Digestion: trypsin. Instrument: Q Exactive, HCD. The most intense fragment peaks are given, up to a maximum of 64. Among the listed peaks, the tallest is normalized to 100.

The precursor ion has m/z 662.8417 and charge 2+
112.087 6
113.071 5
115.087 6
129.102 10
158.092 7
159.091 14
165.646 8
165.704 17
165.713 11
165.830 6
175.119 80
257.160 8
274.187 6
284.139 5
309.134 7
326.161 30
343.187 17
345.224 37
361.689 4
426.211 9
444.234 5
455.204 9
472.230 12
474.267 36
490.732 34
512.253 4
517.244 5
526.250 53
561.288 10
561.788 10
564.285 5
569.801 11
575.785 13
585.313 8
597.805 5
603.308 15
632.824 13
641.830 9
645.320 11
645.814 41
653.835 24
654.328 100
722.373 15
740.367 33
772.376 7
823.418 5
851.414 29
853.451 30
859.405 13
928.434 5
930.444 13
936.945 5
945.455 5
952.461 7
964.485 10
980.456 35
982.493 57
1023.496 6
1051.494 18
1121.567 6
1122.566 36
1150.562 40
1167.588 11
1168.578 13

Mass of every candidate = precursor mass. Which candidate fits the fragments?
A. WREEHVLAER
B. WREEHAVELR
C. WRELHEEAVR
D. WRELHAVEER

C, that is, WRELHEEAVR.

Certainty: near certain
Assignments:
654.33	precursor-NH3(2+)
175.12	y1
982.49	y8
526.25	b8(2+)
1150.56	b9
345.22	y3
474.27	y4
1122.57	a9
980.46	b7
490.73	b7(2+)
740.37	y6
326.16	b2-NH3
853.45	y7
851.41	b6
653.84	precursor-H2O(2+)
1051.49	b8
343.19	b2
722.37	b5
603.31	y5
159.09	imm. W
575.79	b9(2+)
472.23	b3
569.80	y9(2+)
561.79	y9-NH3(2+) M+1
561.29	y9-NH3(2+)
964.49	y8-H2O
426.21	b6(2+)
455.20	b3-NH3
257.16	y2-NH3
585.31	b4
952.46	a7
158.09	y1-NH3
1023.50	a8
112.09	imm. R-NH3
274.19	y2
1121.57	y9-NH3
444.23	a3
823.42	a6
517.24	b8-H2O(2+)
361.69	b5(2+)